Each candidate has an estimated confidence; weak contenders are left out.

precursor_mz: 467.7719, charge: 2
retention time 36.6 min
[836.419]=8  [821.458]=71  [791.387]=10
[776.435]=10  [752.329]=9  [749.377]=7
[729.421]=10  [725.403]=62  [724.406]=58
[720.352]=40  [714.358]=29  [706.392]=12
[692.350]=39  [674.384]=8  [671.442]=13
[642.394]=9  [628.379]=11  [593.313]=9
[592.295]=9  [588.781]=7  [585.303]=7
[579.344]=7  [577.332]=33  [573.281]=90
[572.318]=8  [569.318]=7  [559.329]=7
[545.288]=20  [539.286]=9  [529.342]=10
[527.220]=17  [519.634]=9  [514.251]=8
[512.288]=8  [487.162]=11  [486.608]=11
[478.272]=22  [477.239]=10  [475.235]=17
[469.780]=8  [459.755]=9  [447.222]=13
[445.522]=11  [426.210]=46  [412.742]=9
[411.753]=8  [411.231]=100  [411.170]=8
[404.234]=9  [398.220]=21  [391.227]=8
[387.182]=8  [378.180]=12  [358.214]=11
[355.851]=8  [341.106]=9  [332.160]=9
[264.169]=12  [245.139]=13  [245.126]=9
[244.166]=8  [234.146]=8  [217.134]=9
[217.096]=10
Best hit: LPFVMISK
Estimated probability: 0.85
Competing matches: IPFVMISK (confidence 0.15)
Leucine and isoleucine cannot be told apart here.
Mods: none
Chemical formula: C45H75N9O10S
Residues the ladder does not order: M5-I6, S7-K8
Annotation under the best match: 234.146 [y2] | 358.214 [b3] | 411.231 [y7²⁺] | 475.235 [int. PFVM] | 478.272 [y4] | 559.329 [y5-H2O] | 577.332 [y5] | 706.392 [y6-H2O] | 724.406 [y6] | 821.458 [y7]

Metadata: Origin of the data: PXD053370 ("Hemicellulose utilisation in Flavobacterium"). Species sampled: Flavobacterium sp. F52. Whole-cell proteomics of Flavobacterium strains grown on xyloglucan versus glucose as sole carbon source to identify the machinery for xyloglucan utilisation. Triplicate cultures were compared by label-free quantification, revealing an induced polysaccharide utilisation locus (XyGUL). Experimental condition: material: whole cells; medium: minimal A medium with glucose. Proteins were proteolysed with trypsin. Acquisition instrument: Orbitrap Fusion.